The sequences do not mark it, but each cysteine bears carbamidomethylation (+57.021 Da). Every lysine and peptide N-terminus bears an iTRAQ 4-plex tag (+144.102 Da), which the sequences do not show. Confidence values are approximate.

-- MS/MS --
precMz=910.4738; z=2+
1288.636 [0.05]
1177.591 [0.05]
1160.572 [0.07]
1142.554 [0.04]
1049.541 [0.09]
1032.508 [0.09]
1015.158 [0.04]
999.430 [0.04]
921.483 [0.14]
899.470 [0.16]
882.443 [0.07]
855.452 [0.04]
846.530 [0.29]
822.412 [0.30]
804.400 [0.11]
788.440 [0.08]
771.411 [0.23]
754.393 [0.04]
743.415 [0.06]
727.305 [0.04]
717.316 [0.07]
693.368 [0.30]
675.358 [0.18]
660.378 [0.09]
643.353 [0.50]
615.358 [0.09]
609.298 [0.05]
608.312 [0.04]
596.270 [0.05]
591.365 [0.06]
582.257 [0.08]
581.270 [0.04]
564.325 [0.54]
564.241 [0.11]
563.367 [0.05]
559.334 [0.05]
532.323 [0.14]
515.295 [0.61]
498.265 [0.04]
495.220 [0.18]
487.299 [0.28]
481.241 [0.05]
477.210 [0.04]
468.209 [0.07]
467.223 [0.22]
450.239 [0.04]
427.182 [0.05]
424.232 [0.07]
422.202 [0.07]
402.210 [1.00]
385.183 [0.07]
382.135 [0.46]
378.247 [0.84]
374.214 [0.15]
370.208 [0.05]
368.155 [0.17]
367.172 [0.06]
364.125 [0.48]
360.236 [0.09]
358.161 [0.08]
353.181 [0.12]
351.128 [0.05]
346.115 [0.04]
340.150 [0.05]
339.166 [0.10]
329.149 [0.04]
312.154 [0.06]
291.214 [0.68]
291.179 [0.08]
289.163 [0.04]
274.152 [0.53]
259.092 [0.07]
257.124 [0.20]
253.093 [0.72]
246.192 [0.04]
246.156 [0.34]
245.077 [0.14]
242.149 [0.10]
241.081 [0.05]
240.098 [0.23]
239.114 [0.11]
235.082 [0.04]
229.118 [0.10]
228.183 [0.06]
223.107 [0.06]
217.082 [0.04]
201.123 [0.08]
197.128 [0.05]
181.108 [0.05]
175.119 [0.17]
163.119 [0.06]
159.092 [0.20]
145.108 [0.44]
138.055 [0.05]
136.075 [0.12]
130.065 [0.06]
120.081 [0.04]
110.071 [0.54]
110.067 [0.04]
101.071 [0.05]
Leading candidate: EQLQQQVEEWSK, confident
Molecular formula: C74[13C]6H126N20[15N]2O26; Monoisotopic mass: 1818.9356 Da; Error: -1.4 ppm; Bond coverage: 11 of 11; Protein's organism: Mus musculus; Measured neutral mass: 1818.933 Da; Residues whose order the peaks leave open: none
Matched peaks: 291.214 y1 | 378.247 y2 | 564.325 y3 | 693.368 y4 | 822.412 y5 | 921.483 y6 | 1049.541 y7 | 1177.591 y8 | 274.152 b1 | 402.210 b2 | 515.295 b3 | 643.353 b4 | 771.411 b5 | 899.470 b6 | 360.236 y2-H2O | 675.358 y4-H2O | 804.400 y5-H2O | 1032.508 y7-NH3 | 1160.572 y8-NH3 | 1288.636 y9-NH3 | 385.183 b2-NH3 | 498.265 b3-NH3 | 882.443 b6-NH3 | 246.156 a1 | 374.214 a2 | 487.299 a3 | 615.358 a4 | 743.415 a5 | 201.123 internal-VE-CO | 229.118 internal-VE | 241.081 internal-EE-H2O | 242.149 internal-QL | 257.124 internal-QQ | 259.092 internal-EE | 340.150 internal-VEE-H2O | 358.161 internal-VEE | 370.208 internal-QLQ | 101.071 Imm-Q | 159.092 Imm-W | 145.108 cleaved tag

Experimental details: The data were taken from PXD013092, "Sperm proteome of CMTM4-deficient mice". The biological material was derived from Mus musculus. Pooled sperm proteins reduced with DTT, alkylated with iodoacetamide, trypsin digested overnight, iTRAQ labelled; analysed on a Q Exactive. Recorded for this sample: material: sperm; itraq mix: Cmtm4 knockout and wild type. The enzyme used for digestion was trypsin. The data come from Q Exactive.